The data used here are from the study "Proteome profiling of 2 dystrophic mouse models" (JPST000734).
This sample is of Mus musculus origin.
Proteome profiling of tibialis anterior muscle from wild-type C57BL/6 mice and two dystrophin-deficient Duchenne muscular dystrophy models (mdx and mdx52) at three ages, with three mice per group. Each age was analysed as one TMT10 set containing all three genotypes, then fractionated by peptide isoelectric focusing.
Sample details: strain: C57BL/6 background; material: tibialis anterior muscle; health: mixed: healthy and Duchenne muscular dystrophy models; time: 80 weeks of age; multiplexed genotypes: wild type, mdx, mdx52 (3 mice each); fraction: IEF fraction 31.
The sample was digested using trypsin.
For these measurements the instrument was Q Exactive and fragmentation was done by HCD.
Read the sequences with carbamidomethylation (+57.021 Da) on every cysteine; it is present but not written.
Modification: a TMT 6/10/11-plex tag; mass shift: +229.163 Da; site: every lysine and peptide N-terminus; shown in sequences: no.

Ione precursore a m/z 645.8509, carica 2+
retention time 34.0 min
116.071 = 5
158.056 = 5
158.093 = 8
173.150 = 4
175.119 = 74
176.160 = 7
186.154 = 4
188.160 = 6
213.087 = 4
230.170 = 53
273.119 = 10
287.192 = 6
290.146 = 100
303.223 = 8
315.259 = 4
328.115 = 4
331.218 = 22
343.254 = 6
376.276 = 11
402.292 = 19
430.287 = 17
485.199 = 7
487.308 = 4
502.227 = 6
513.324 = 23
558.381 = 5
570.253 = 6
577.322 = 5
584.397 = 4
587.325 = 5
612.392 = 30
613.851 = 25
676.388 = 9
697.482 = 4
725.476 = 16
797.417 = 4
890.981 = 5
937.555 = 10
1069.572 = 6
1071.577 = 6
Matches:
#1 TVM(ox)VIPDDR | 0.99
Modifications: oxidation on M3
Molecular formula: C52[13C]4H96N13[15N]O18S
Calculated mass: 1289.6852 Da
Protein: BRCA2 and CDKN1A-interacting protein (Bccip, Q9CWI3)
Residues: 294-302
Neutral mass: 1289.687 Da
Residues whose order the peaks leave open: P6-D7
Fragment matches: y1-NH3 (158.093); y1 (175.119); int PD (213.087); intact tag (230.170); y2-NH3 (273.119); y2 (290.146); a1 (303.223); int PDD (328.115); b1 (331.218); a2 (402.292); b2 (430.287); y4-NH3 (485.199); y4 (502.227); b3-CH4SO (513.324); b3 (577.322); b4-CH4SO (612.392); p-CH4SO++ (613.851); b4 (676.388); b5-CH4SO (725.476); y7-CH4SO (797.417); b7-CH4SO (937.555)